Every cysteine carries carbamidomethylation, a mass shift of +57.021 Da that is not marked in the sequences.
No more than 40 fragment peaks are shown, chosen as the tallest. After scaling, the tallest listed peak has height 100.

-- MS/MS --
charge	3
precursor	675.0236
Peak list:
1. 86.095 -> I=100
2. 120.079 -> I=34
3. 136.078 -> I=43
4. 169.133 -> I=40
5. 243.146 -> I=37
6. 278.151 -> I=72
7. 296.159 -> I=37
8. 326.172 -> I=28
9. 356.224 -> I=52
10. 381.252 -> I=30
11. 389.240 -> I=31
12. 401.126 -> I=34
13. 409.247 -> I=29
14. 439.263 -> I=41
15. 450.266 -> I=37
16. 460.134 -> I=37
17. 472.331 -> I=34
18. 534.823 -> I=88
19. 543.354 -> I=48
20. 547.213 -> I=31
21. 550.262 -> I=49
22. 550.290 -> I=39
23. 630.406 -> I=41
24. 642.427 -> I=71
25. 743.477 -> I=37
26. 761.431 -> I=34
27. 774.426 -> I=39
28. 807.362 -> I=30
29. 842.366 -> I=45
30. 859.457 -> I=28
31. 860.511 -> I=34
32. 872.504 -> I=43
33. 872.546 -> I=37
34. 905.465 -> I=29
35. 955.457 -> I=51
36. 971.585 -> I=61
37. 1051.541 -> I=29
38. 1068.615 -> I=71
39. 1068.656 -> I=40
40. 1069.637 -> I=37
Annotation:
- immonium L/I, 86.095
- int. PVE, 326.172
- int. EIL, 356.224
- y3, 389.240
- b4-H2O, 401.126
- int. PPTI, 409.247
- y9^2+, 534.823
- b5, 547.213
- y6, 743.477
- b8, 842.366
- y7, 872.504
- b9, 955.457
- y8, 971.585
- y9, 1068.615
Peptide: ESSDQPPTIPVEILQLEK [fairly confident, 90%]
Mods: none
Monoisotopic mass: 2022.0521 Da
Error: -1.5 ppm
Explained intensity: 41%
Cleavages seen: 7 of 17
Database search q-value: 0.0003
Protein's organism: Homo sapiens
Precursor neutral mass: 2022.049 Da

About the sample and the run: In terms of species, the sample is from Homo sapiens. Conditions of this sample: material: induced pluripotent stem cells; strain: 32R1-P32. Proteolysis was carried out with trypsin. Measurements were performed with TripleTOF 5600 as the instrument.